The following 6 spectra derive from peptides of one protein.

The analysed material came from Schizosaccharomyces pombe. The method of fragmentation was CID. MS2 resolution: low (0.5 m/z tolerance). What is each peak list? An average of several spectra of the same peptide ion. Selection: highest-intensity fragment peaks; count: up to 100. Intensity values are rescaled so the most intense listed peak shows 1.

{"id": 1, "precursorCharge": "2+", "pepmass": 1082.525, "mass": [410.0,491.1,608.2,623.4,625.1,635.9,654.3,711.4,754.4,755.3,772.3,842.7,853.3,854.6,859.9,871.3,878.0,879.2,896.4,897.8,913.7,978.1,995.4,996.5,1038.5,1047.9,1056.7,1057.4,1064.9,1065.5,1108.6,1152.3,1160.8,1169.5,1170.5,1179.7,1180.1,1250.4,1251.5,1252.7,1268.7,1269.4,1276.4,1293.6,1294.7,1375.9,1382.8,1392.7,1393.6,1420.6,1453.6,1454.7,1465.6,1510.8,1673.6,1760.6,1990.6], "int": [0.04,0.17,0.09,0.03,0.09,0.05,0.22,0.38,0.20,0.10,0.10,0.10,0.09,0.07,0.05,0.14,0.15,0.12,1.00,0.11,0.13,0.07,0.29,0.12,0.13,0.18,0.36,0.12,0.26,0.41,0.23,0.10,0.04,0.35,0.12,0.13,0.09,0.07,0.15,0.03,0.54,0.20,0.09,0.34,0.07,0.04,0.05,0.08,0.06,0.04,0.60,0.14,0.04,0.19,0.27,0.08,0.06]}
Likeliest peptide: Q(pyro)NLANTFVNALVNAGYSNDR - very high
Labelled peaks: 491.1: y4 | 654.3: y5 | 711.4: y6 | 896.4: y8 | 995.4: y9 | 1108.6: y10 | 1179.7: y11 | 1293.6: y12 | 1392.7: y13 | 878.0: y16(2+) | 913.7: y17(2+) | 410.0: b4 | 625.1: b6 | 772.3: b7 | 871.3: b8 | 1056.7: b10 | 1169.5: b11 | 1268.7: b12 | 1382.8: b13 | 1453.6: b14 | 1510.8: b15 | 1673.6: b16 | 608.2: b6-NH3 | 754.4: b7-H2O | 853.3: b8-H2O | 854.6: b8-NH3 | 1038.5: b10-H2O | 996.5: y9+i | 1170.5: b11+i | 1294.7: y12+i | 1393.6: y13+i | 1454.7: b14+i

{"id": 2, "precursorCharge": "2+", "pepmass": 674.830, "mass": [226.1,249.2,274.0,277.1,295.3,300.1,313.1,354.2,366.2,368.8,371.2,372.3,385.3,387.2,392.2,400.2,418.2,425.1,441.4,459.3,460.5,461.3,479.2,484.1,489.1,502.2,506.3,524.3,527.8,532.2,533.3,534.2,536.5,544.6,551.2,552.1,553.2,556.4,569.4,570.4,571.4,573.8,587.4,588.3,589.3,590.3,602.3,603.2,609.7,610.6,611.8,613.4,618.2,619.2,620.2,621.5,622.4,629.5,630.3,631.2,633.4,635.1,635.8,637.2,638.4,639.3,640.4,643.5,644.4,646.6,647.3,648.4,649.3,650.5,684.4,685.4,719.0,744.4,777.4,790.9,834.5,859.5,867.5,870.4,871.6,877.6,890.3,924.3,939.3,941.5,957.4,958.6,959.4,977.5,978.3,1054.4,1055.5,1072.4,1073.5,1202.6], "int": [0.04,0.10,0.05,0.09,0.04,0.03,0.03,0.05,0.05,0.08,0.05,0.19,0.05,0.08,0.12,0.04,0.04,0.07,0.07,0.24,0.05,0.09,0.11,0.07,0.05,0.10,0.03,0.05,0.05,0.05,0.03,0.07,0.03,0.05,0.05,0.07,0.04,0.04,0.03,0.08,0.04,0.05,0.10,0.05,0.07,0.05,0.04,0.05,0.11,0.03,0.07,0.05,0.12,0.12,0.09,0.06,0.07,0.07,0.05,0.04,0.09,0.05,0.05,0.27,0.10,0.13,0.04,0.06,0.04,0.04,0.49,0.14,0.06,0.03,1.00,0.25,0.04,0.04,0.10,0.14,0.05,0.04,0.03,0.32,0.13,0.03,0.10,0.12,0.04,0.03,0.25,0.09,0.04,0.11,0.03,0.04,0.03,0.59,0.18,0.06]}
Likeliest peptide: IYDSWPQSPQK - very high
Labelled peaks: 372.3: y3 | 459.3: y4 | 587.4: y5 | 684.4: y6 | 870.4: y7 | 957.4: y8 | 1072.4: y9 | 618.2: y10(2+) | 277.1: b2 | 392.2: b3 | 479.2: b4 | 890.3: b7 | 977.5: b8 | 1202.6: b10 | 354.2: y3-H2O | 569.4: y5-H2O | 570.4: y5-NH3 | 461.3: b4-H2O | 647.3: b5-H2O | 744.4: b6-H2O | 249.2: a2 | 571.4: y5-NH3+i | 588.3: y5+i | 648.4: b5-H2O+i | 685.4: y6+i | 871.6: y7+i | 958.6: y8+i | 1073.5: y9+i

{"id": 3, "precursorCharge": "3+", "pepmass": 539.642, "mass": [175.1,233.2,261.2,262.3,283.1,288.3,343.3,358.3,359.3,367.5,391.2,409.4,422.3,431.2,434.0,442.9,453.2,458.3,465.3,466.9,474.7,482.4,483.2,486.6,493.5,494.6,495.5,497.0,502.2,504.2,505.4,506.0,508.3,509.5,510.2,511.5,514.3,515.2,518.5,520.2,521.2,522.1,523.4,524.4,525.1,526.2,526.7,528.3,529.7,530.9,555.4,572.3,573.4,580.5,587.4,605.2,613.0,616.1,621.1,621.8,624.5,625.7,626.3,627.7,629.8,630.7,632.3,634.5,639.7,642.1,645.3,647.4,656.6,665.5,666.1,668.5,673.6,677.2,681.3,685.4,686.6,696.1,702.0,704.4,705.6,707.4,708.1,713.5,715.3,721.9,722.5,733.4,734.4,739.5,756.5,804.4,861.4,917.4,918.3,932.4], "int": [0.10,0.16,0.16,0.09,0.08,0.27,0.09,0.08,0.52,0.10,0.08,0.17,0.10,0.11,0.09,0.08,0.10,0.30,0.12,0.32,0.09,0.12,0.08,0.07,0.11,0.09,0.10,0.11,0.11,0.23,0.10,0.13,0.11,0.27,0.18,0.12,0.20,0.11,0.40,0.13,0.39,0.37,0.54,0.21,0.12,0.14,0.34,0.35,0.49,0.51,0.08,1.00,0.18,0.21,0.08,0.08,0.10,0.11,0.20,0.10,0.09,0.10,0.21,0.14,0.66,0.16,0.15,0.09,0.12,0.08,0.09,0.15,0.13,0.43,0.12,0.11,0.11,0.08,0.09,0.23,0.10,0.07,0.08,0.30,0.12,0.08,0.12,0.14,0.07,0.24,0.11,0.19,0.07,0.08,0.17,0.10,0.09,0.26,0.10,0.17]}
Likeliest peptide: KFDQLTQALNVAIR - very high
Labelled peaks: 175.1: y1 | 359.3: y3 | 458.3: y4 | 572.3: y5 | 685.4: y6 | 756.5: y7 | 442.9: y8(2+) | 493.5: y9(2+) | 391.2: b3 | 632.3: b5 | 733.4: b6 | 861.4: b7 | 431.2: b7(2+) | 932.4: b8 | 466.9: b8(2+) | 523.4: b9(2+) | 580.5: b10(2+) | 629.8: b11(2+) | 665.5: b12(2+) | 721.9: b13(2+) | 739.5: y7-NH3 | 502.2: b4-NH3 | 715.3: b6-H2O | 573.4: y5+i | 686.6: y6+i | 734.4: b6+i

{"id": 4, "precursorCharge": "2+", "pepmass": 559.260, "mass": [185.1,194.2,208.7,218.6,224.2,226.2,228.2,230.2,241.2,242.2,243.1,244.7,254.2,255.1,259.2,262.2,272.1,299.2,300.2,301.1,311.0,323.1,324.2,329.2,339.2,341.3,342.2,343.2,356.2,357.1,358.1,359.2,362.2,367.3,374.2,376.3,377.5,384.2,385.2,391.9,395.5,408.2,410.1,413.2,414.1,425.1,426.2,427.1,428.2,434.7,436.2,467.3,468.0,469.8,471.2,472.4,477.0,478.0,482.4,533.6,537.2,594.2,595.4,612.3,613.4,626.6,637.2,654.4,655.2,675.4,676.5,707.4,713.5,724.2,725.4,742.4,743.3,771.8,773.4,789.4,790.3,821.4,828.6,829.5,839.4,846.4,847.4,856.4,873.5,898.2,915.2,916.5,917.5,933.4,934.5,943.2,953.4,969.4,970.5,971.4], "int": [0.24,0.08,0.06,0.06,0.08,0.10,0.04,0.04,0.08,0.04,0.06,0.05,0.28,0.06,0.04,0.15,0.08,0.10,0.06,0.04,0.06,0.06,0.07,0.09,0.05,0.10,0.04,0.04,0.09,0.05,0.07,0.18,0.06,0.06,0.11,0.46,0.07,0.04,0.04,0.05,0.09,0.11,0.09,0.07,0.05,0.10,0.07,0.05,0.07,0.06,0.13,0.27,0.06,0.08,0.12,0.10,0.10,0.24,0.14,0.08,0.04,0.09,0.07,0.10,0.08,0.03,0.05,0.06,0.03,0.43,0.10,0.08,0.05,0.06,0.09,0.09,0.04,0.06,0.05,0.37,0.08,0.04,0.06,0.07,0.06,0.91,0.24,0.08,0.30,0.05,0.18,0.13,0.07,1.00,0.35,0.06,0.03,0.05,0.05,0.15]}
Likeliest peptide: SPSGNDALNDK - very high
Labelled peaks: 262.2: y2 | 376.3: y3 | 675.4: y6 | 789.4: y7 | 395.5: y7(2+) | 846.4: y8 | 933.4: y9 | 467.3: y9(2+) | 185.1: b2 | 272.1: b3 | 329.2: b4 | 742.4: b8 | 856.4: b9 | 971.4: b10 | 359.2: y3-NH3 | 254.2: b3-H2O | 425.1: b5-H2O | 612.3: b7-NH3 | 725.4: b8-NH3 | 839.4: b9-NH3 | 953.4: b10-H2O | 676.5: y6+i | 743.3: b8+i | 790.3: y7+i | 847.4: y8+i | 934.5: y9+i

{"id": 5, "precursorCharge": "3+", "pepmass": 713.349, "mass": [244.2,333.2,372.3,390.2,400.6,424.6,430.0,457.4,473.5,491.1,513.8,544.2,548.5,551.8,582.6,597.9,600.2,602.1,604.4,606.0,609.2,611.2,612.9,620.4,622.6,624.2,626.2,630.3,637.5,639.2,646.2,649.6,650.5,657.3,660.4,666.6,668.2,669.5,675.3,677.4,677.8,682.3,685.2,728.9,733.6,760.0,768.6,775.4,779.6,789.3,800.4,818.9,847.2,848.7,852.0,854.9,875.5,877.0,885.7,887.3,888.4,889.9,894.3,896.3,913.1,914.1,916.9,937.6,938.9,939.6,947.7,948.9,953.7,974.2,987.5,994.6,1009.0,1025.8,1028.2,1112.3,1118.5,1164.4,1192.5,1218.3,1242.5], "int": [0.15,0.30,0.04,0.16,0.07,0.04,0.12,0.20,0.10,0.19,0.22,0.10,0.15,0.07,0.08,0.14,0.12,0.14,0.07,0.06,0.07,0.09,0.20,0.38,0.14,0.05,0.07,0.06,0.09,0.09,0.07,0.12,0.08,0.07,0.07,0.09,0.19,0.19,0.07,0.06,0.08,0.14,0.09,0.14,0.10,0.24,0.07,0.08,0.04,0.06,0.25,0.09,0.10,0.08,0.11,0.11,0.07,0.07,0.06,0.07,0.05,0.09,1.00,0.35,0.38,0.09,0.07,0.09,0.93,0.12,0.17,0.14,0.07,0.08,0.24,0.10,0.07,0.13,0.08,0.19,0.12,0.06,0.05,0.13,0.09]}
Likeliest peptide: NEADPAMAILSEYLETGSVK - very high
Labelled peaks: 333.2: y3 | 390.2: y4 | 491.1: y5 | 620.4: y6 | 896.3: y8 | 1112.3: y10 | 854.9: y16(2+) | 430.0: b4 | 800.4: b8 | 513.8: b10(2+) | 1242.5: b12 | 760.0: b14(2+) | 938.9: y18-H2O(2+) | 894.3: b17-H2O(2+) | 987.5: b19-H2O(2+)

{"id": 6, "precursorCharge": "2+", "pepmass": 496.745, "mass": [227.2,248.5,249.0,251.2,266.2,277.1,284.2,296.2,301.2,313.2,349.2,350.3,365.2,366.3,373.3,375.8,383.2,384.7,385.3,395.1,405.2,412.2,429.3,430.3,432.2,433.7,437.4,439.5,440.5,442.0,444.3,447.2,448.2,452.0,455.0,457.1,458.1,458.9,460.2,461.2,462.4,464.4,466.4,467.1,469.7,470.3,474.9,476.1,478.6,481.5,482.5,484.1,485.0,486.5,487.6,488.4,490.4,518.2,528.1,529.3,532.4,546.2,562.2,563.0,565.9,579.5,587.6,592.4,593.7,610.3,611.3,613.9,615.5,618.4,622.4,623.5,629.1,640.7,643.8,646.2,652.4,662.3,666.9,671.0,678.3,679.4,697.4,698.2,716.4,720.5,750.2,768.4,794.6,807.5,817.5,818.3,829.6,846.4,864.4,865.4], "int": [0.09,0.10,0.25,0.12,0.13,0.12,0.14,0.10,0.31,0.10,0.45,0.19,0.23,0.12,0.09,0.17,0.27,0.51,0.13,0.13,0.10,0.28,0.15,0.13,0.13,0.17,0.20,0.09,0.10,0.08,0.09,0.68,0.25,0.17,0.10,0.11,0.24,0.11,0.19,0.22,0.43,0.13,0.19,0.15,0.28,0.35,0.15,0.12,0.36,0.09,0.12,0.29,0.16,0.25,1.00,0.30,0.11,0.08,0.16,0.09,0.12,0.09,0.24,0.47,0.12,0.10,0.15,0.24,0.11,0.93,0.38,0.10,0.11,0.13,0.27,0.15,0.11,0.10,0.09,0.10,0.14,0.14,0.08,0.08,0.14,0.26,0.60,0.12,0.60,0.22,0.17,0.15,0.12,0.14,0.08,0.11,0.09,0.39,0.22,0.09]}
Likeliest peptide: Q(pyro)LASYYHK - very high
Labelled peaks: 284.2: y2 | 447.2: y3 | 610.3: y4 | 697.4: y5 | 349.2: y5(2+) | 768.4: y6 | 384.7: y6(2+) | 296.2: b3 | 383.2: b4 | 546.2: b5 | 846.4: b7 | 266.2: y2-H2O | 365.2: b4-H2O | 487.6: parent-H2O(2+) | 448.2: y3+i | 611.3: y4+i

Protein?
26S proteasome regulatory subunit rpn1 (rpn1, P87048).

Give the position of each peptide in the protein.
SPSGNDALNDK (10-20), IYDSWPQSPQK (110-120), KFDQLTQALNVAIR (260-273), QNLANTFVNALVNAGYSNDR (367-386), NEADPAMAILSEYLETGSVK (456-475), QLASYYHK (728-735).

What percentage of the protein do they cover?
84 of the 891 residues, or 9%.